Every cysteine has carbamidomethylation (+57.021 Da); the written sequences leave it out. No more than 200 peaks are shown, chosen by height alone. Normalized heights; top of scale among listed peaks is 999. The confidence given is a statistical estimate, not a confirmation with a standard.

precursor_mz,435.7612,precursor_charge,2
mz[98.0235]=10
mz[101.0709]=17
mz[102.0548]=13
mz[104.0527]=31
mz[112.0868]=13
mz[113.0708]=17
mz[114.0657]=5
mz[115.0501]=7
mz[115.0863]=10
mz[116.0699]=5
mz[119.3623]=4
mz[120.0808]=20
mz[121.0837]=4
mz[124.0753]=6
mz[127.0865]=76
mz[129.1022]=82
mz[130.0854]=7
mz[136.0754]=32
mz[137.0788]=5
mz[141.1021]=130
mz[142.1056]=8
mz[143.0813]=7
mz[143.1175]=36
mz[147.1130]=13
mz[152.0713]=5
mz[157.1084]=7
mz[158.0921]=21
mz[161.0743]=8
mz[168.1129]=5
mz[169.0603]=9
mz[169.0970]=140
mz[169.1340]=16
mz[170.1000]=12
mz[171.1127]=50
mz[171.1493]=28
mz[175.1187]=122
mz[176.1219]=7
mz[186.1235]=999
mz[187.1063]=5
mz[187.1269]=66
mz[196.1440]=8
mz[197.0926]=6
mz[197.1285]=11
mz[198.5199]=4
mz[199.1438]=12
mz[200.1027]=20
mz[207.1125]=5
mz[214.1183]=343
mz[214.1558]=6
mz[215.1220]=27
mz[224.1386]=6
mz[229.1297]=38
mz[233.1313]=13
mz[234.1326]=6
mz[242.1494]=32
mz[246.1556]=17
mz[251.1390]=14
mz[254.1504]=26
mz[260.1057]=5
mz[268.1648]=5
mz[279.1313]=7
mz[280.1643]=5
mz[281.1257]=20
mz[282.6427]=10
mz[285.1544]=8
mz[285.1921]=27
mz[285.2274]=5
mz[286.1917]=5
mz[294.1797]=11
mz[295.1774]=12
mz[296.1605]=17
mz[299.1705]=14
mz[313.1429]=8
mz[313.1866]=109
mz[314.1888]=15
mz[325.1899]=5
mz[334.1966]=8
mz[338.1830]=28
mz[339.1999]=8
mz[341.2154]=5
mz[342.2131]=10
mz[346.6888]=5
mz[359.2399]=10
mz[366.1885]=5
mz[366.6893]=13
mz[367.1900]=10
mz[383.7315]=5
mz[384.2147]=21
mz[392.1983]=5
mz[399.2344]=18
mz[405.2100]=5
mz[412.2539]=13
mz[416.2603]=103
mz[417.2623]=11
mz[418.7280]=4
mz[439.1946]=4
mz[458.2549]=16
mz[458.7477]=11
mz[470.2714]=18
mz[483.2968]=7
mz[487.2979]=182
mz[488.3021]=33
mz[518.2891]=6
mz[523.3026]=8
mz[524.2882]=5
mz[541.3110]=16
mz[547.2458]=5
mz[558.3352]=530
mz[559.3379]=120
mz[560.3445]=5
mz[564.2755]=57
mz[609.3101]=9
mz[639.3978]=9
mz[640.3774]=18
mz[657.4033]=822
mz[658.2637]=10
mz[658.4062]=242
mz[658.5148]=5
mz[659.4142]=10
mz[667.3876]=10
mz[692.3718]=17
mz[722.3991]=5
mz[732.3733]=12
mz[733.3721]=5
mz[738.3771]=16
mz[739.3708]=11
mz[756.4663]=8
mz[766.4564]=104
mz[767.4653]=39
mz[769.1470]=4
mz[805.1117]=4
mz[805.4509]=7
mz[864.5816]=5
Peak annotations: 175.1187 = y1+, 246.1556 = y2+, 359.2399 = y3+, 416.2603 = y4+, 487.2979 = y5+, 558.3352 = y6+, 657.4033 = y7+, 756.4663 = y8+, 214.1183 = b2+, 313.1866 = b3+, 157.1084 = y1-H2O+, 158.0921 = y1-NH3+, 229.1297 = y2-NH3+, 342.2131 = y3-NH3+, 399.2344 = y4-NH3+, 470.2714 = y5-NH3+, 541.3110 = y6-NH3+, 640.3774 = y7-NH3+, 197.0926 = b2-NH3+, 295.1774 = b3-H2O+, 296.1605 = b3-NH3+, 186.1235 = a2+, 285.1921 = a3+, 115.0863 = int. AA-CO, 143.0813 = int. AA, 143.1175 = int. VA-CO, 171.1127 = int. VA, 171.1493 = int. VV-CO, 199.1438 = int. VV, 200.1027 = int. AAG, 242.1494 = int. VAA, 299.1705 = int. VAAG, 341.2154 = int. VVAA, 112.0868 = immonium R-NH3, 176.1219 = y1+ M+1, 187.1269 = a2+ M+1, 215.1220 = b2+ M+1, 314.1888 = b3+ M+1, 417.2623 = y4+ M+1, 488.3021 = y5+ M+1, 559.3379 = y6+ M+1, 560.3445 = y6+ M+2, 658.4062 = y7+ M+1, 659.4142 = y7+ M+2
Best hit: NVVAAGLAR (99%)
Mass error: -0.5 ppm
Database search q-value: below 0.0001
Protein match: S-adenosylmethionine synthase (metK, Q1LS34)
Residues: 287-295
Organism: Cupriavidus metallidurans
Neutral mass: 869.508 Da
Stretches of unproven order: none

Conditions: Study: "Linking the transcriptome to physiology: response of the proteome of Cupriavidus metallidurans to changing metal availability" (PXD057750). Sample organism: Cupriavidus metallidurans CH34. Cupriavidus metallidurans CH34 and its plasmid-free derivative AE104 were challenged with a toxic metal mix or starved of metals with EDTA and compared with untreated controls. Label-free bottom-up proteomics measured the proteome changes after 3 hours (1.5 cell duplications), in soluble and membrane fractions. Conditions of this sample: medium: Tris-buffered mineral salt medium with sodium gluconate. The digest was prepared with trypsin. The spectra come from Orbitrap Exploris 480, and fragmentation was by HCD.